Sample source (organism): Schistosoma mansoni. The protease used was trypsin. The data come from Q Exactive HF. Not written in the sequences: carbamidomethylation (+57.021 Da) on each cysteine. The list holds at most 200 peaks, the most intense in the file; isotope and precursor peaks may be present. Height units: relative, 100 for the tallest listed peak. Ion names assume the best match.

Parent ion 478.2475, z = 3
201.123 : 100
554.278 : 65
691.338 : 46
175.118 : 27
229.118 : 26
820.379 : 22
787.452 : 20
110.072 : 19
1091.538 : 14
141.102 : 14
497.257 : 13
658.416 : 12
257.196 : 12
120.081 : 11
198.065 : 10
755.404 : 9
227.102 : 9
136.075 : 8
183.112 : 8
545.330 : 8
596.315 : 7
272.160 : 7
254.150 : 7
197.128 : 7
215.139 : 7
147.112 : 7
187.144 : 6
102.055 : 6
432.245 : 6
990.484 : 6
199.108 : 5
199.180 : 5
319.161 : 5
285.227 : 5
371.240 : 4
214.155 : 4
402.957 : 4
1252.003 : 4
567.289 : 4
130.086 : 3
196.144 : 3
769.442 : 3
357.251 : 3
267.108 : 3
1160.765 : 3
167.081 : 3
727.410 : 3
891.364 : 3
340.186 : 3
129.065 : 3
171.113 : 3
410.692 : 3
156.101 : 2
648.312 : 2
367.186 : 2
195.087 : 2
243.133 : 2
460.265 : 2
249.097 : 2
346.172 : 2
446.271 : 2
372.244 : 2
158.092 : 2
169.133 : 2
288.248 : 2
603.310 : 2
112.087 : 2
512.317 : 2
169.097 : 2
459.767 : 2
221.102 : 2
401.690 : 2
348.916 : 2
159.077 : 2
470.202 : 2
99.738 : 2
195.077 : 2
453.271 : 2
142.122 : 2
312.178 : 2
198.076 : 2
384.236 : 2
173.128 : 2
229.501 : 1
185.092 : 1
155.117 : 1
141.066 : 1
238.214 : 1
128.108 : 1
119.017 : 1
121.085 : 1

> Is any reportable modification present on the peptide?
No reportable modification.

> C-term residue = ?
Arginine (R)

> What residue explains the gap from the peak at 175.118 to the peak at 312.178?
The gap amounts to 137.060; the matching residue is histidine (H) at residue mass 137.059.

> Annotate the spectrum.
[(201.123, "a2"), (554.278, "y6"), (691.338, "y7"), (175.118, "y1"), (229.118, "b2"), (820.379, "y8"), (110.072, "imm. H"), (1091.538, "y11"), (497.257, "y5"), (272.160, "internal-LTG"), (254.150, "internal-LTG-H2O"), (197.128, "internal-LT-H2O"), (215.139, "internal-LT"), (187.144, "internal-LT-CO"), (102.055, "imm. E"), (990.484, "y10"), (267.108, "internal-EH"), (129.065, "internal-GA"), (171.113, "internal-GL"), (410.692, "y8++"), (195.087, "internal-HG"), (243.133, "internal-LE"), (249.097, "internal-EH-H2O"), (346.172, "y7++"), (158.092, "y1-NH3"), (112.087, "imm. R-NH3"), (401.690, "y8-H2O++"), (159.077, "internal-TG"), (312.178, "y2"), (141.066, "internal-TG-H2O")]

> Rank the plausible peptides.
DLLTGLEHGGGAHR
Probability: 99%
Next best: n/a
Another precursor seems to contribute: APEILLGDK [z=2] - y1 147.112, b2 169.097, y3 319.161, y4 432.245, y5 545.330, y6 658.416, y7 787.452